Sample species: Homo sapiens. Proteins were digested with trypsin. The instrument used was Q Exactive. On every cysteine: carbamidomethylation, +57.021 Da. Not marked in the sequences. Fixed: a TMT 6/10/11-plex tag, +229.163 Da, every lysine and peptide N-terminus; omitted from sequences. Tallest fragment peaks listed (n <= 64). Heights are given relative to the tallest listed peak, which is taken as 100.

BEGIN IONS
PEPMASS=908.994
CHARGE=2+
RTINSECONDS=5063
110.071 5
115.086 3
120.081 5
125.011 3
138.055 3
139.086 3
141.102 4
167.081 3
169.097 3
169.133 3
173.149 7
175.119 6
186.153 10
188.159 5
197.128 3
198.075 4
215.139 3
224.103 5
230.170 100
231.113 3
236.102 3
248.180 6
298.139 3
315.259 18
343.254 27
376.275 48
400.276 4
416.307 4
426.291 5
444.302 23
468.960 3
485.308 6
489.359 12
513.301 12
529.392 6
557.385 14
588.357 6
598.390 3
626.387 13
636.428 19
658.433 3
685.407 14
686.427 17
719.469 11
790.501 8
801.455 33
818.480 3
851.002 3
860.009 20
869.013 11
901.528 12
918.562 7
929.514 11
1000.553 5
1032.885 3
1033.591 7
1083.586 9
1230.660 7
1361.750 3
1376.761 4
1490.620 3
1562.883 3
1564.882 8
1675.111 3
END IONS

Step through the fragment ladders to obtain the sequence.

The uncharged mass of the precursor at m/z 908.994 (2+) is 1815.973 Da.

y ions: C-terminus first, starting mass water plus a proton (19.018):
y1 376.275: +357.257 = K(+229.16)
y2 489.359: +113.084 = L/I
y3 636.428: +147.069 = F
Remaining mass between the last y ion and MH+: 1180.55 = a stretch of undetermined residues

Series: b; read from: N-terminus; start: a proton (1.007):
b1 343.254: +342.247 = L/I with the terminal +229.16
b2 444.302: +101.048 = T
b3 557.385: +113.083 = L/I
b4 686.427: +129.042 = E
b5 801.455: +115.028 = D
b6 929.514: +128.059 = Q
b7 1000.553: +71.039 = A

From b 1000.553, y 636.428 and the neutral mass: 181.01 = T(+79.97)

The assignment is LTLEDQAT[Phospho]FIK, and calculation gives its mass as 1815.979 Da. Telling L from I takes more than these masses.

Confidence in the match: 0.99
Ion assignments:
* 120.081 = imm. F
* 197.128 = int. TL-18
* 215.139 = int. TL
* 230.170 = tag ion
* 315.259 = a1
* 343.254 = b1
* 376.275 = y1
* 416.307 = a2
* 426.291 = b2-18
* 444.302 = b2
* 489.359 = y2
* 529.392 = a3
* 557.385 = b3
* 636.428 = y3
* 658.433 = a4
* 686.427 = b4
* 719.469 = y4-98
* 790.501 = y5-98
* 801.455 = b5
* 860.009 = parent-98^2
* 918.562 = y6-98
* 929.514 = b6
* 1000.553 = b7
* 1033.591 = y7-98
* 1083.586 = b8-98
* 1230.660 = b9-98
* 1376.761 = y10-98